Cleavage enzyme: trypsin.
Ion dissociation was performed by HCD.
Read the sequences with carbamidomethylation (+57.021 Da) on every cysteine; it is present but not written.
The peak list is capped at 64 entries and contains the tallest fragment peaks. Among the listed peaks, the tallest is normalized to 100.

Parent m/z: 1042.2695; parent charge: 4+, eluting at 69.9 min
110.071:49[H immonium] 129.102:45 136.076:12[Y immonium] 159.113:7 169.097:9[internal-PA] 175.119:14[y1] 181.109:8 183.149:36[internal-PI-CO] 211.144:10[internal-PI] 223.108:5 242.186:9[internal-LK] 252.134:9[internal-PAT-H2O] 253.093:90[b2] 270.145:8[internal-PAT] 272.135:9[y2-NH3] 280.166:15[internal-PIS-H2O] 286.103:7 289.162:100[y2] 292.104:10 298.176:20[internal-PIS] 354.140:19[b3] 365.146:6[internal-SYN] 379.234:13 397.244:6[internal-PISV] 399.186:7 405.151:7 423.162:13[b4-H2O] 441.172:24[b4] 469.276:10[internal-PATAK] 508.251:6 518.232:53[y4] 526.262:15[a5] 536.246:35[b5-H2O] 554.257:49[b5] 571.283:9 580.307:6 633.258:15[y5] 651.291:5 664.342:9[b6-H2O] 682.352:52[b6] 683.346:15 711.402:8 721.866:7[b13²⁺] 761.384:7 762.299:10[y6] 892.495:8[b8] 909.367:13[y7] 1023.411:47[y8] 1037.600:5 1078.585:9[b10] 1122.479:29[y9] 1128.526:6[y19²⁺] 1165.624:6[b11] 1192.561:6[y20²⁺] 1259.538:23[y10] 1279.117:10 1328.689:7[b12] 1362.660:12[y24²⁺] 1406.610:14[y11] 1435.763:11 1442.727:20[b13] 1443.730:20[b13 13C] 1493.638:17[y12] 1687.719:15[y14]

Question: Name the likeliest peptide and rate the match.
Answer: HDTSLKPISVSYNPATAKEIINVGHSFHVNFEDNDNR, 0.99

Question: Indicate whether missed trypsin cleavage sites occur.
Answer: Count: 1. Location: after K18.

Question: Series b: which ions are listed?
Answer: b2, b3, b4, b5, b6, b8, b10, b11, b12 and b13.

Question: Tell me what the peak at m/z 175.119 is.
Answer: The m/z 175.119 peak is y1, meaning the last residue (R), charge 1+.